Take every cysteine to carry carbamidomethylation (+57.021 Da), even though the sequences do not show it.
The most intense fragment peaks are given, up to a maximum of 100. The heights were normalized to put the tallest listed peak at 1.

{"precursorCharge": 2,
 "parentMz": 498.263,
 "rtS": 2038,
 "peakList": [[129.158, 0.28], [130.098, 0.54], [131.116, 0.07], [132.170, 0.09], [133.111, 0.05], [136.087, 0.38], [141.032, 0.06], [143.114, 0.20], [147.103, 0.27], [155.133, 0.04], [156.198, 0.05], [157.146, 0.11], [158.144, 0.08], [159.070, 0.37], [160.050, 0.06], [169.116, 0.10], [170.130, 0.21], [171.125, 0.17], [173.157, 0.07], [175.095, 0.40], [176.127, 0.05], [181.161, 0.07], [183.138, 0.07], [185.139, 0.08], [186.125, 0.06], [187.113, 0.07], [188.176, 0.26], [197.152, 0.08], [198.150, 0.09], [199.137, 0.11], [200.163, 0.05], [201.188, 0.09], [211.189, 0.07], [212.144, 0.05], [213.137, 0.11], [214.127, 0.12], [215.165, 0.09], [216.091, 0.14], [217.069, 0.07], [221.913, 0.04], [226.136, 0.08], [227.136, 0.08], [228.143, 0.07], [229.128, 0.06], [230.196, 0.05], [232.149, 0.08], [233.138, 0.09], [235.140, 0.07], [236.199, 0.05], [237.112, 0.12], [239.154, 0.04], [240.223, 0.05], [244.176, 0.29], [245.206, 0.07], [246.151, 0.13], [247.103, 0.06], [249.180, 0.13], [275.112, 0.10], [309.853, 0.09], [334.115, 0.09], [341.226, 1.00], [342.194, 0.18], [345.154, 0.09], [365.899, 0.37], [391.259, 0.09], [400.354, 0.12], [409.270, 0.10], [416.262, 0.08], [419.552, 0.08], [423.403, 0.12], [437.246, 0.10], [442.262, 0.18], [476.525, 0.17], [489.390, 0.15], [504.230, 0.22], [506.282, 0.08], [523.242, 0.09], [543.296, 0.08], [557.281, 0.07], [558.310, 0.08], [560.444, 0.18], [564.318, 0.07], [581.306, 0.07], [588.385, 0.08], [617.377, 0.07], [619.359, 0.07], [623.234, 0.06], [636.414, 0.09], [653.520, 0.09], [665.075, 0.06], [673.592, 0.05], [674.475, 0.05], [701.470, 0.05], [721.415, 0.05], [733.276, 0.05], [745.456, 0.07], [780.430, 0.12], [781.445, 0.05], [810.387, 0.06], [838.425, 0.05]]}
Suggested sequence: NTYIYPPK
Reliability: probable, 90%
Modified residues: none
Calculated monoisotopic mass: 994.5124 Da
Explained intensity: 12%
Bonds covered: 3 of 7
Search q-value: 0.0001
Protein match: Probable methylmalonyl-CoA mutase large subunit (MSMEG_3159, A0QX36)
Residues: 225-232
Protein's organism: Mycolicibacterium smegmatis
Neutral mass: 994.511 Da
Residues whose order the peaks leave open: N1-T2, I4-Y5, P6-K8
What each peak is: y3 at 341.226, b2 at 216.091, y6 at 780.430, y2-NH3 at 227.136, y5 at 617.377, y6 iso1 at 781.445

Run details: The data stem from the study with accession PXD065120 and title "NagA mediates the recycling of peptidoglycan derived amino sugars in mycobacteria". The sample analysed here came from Mycolicibacterium smegmatis. Experimental condition: material: whole cells; medium: Middlebrook 7H9; time: mid-exponential phase (OD600 0.8); genotype: wild type. Digestion was done with trypsin. These spectra were measured on Orbitrap Fusion.